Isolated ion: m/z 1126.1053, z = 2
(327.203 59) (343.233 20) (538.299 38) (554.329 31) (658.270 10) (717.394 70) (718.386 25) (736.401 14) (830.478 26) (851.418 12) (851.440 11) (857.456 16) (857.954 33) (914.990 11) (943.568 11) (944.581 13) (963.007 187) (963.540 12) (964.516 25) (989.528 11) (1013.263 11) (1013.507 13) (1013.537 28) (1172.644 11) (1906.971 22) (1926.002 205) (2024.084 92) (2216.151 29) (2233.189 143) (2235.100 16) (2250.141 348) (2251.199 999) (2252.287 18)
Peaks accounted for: 343.23 is y3 +PVK, 554.33 is y5 +PN, 717.39 is y6 +Y, 830.48 is y7 +I, 943.57 is y8 +L, 857.46 is y15 2+, 963.01 is y17 2+ +PN, 2024.08 is y18 +V, 327.20 is b3 +QVV, 538.30 is b5 +PN, 736.40 is b7 +PT, 851.42 is b8 +N(deam), 1906.97 is y17-H2O, 718.39 is b7-H2O, 2251.20 is p, 658.27 is PTN(deam)QTD internal, 857.95 is y15 2+ 13C
Peptide matches:
* QVVPNPTN(deam)QTDILIYPNPVK, fair, 75%
* QVVPNPTNQ(deam)TDILIYPNPVK, speculative, 20%

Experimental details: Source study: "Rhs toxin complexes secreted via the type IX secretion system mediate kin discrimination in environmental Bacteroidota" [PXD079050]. The sample is from Chryseobacterium nematophagum. Proteins were subjected to digestion with trypsin. The measurements were made on timsTOF HT.